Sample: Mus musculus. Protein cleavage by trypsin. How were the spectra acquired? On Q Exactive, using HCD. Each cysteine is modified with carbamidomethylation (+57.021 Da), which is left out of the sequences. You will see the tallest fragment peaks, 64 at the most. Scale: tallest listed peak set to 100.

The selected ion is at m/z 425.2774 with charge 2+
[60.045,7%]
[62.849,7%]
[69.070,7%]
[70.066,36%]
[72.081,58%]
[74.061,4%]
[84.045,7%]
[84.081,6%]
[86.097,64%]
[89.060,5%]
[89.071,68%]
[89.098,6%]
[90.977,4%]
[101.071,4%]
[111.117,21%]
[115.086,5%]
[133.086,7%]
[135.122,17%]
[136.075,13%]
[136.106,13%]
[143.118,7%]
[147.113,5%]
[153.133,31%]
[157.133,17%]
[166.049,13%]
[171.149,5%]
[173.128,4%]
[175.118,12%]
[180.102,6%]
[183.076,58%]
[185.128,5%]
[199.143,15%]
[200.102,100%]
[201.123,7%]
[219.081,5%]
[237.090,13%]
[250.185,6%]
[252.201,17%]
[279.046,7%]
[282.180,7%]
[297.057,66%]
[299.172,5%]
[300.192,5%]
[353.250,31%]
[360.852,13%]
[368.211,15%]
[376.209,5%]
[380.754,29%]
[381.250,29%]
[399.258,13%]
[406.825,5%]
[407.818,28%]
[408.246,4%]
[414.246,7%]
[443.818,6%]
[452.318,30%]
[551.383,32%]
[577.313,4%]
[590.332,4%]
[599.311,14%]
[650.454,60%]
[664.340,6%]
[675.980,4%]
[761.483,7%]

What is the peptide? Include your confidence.
AQVVVTVK(+6) [99%]

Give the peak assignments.
immonium V at 72.081 | immonium T at 74.061 | immonium Q-NH3 at 84.045 | immonium Q at 101.071 | y1-H2O at 135.122 | y1-NH3 at 136.106 | y1 at 153.133 | internal VV-CO at 171.149 | internal VT-CO at 173.128 | b2-NH3 at 183.076 | internal VV at 199.143 | b2 at 200.102 | internal VT at 201.123 | y2 at 252.201 | internal VVT-H2O at 282.180 | b3 at 299.172 | internal VVT at 300.192 | y3 at 353.250 | y7-H2O^2+ at 380.754 | y7-NH3^2+ at 381.250 | internal VVVT at 399.258 | y4 at 452.318 | y5 at 551.383 | y6 at 650.454 | y7-NH3 at 761.483